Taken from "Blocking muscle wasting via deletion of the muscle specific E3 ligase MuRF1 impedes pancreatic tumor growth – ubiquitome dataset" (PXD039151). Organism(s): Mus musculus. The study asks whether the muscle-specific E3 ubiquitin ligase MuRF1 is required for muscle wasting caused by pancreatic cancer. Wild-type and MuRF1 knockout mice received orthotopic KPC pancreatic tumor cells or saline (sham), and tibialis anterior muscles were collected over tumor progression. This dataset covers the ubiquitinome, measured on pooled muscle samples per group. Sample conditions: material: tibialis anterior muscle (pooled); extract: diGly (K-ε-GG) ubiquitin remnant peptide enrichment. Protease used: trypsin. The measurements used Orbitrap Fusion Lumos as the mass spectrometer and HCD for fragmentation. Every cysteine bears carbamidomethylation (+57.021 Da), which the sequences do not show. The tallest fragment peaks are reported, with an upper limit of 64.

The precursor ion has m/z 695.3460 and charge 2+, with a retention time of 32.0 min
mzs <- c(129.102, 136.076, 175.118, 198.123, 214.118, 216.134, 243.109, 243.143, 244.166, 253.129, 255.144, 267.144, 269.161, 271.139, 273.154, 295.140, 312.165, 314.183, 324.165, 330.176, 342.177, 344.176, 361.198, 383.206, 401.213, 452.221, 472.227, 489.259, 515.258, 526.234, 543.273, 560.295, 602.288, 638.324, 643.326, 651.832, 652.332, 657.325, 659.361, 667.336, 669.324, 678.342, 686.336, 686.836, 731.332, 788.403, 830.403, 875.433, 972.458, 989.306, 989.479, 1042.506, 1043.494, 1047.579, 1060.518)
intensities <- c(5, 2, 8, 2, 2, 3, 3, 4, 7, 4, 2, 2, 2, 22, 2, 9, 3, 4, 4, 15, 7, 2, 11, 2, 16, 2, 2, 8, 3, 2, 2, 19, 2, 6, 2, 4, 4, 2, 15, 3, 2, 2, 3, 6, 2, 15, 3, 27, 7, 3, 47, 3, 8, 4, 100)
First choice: SK[GG]ANSEVAQWR
Confidence: 0.99
Alternatives: n/a
PTMs: a diglycine remnant of ubiquitin on K2; Chemical formula: C58H92N20O20; Monoisotopic mass: 1388.6797 Da; Bonds covered: 10 of 10; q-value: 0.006; Residues the ladder does not order: none
Fragment annotation: 175.12 y1, 312.17 b2-H2O, 314.18 int. K[GG]A, 330.18 b2, 344.18 y2-NH3, 361.20 y2, 383.21 b3-H2O, 401.21 b3, 472.23 y3-NH3, 489.26 y3, 515.26 b4, 543.27 y4-NH3, 560.30 y4, 602.29 b5, 651.83 y10^2+, 652.33 y10^2+ iso1, 659.36 y5, 686.34 precursor-H2O^2+, 686.84 precursor-NH3^2+, 731.33 b6, 788.40 y6, 830.40 b7, 875.43 y7, 972.46 y8-NH3, 989.48 y8, 1042.51 y9-H2O, 1043.49 y9-NH3, 1060.52 y9